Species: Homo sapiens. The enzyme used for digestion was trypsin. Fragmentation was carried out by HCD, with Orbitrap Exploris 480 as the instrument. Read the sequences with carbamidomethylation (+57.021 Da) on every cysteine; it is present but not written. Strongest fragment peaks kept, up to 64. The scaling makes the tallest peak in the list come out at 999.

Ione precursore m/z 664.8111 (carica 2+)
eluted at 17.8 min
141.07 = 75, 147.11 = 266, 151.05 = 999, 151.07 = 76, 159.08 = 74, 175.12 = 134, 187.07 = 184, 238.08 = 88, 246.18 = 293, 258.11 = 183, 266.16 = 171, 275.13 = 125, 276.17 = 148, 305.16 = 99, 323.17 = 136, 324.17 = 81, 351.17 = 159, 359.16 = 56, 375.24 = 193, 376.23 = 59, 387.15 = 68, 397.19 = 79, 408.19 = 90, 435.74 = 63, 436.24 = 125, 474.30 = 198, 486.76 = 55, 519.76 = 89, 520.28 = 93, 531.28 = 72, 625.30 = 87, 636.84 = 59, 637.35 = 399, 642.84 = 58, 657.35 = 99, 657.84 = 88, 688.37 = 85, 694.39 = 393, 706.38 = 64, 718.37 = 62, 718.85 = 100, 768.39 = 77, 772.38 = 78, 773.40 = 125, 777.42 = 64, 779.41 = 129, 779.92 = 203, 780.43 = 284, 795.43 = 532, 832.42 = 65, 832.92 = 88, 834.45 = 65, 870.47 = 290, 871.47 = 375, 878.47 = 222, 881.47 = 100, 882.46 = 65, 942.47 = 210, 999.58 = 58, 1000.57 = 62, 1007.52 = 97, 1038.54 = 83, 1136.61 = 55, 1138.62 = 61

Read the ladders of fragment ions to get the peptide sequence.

In neutral form, the 2+ precursor at m/z 664.8111 has a mass of 1327.608 Da.

y series, C-terminal residue first, counted from water plus a proton (19.018):
y1 175.12: +156.10 = R
y2 276.17: +101.05 = T
y3 375.24: +99.07 = V
y4 474.30: +99.06 = V
y6 694.39: +220.09 = perhaps G + Y (order unknown)
y7 795.43: +101.04 = T
y8 942.47: +147.04 = M(+15.99)
Last y ion to whole peptide (MH+): 386.14 = residues not identified by this step

b ladder (N-terminus first), start = proton (1.007):
b(n) 187.07: +186.06 = perhaps W, or A + D, or E + G (order unknown)
b(n) 258.11: +71.04 = A
b(n) 387.15: +129.04 = E

The steps fix {186.06}AEM[Oxidation]T{220.09}VVTR, where a mass stands for residues that they leave open.

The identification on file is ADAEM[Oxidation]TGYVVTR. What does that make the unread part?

AD accounts for the 186.06 gap (calc. 186.064).
GY accounts for the 220.09 gap (calc. 220.085).
Its calculated mass is 1327.608 Da, and the precursor gives 1327.608.

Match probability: 0.99
Assignments: 795.43 y7, 694.39 y6, 878.47 y8-CH4SO, 942.47 y8, 474.30 y4, 375.24 y3, 187.07 b2, 258.11 b3, 276.17 y2, 175.12 y1, 1007.52 y9-CH4SO, 159.08 a2, 387.15 b4, 359.16 a4